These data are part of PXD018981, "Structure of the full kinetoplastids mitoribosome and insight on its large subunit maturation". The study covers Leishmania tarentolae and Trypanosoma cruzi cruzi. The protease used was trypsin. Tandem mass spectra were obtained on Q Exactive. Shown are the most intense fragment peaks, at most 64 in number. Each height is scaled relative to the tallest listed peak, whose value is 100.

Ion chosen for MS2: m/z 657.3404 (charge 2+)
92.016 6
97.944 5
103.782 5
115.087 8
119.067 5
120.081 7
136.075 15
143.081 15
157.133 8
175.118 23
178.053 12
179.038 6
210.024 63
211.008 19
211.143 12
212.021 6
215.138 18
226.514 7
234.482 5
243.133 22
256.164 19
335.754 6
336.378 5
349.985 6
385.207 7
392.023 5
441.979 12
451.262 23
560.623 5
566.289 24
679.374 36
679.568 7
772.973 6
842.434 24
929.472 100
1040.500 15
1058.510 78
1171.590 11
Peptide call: AAIESYIDYLR
Confidence: 99%
PTMs: none; Monoisotopic mass: 1312.6663 Da; Matched intensity: 67%; Cleavages seen: 8 of 10; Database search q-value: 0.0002
Peak labels: 115.09 a2, 136.08 imm Y, 143.08 b2, 175.12 y1, 215.14 int. IE-CO, 243.13 int. IE, 256.16 b3, 385.21 b4, 451.26 y3, 566.29 y4, 679.37 y5, 842.43 y6, 929.47 y7, 1040.50 y8-H2O, 1058.51 y8, 1171.59 y9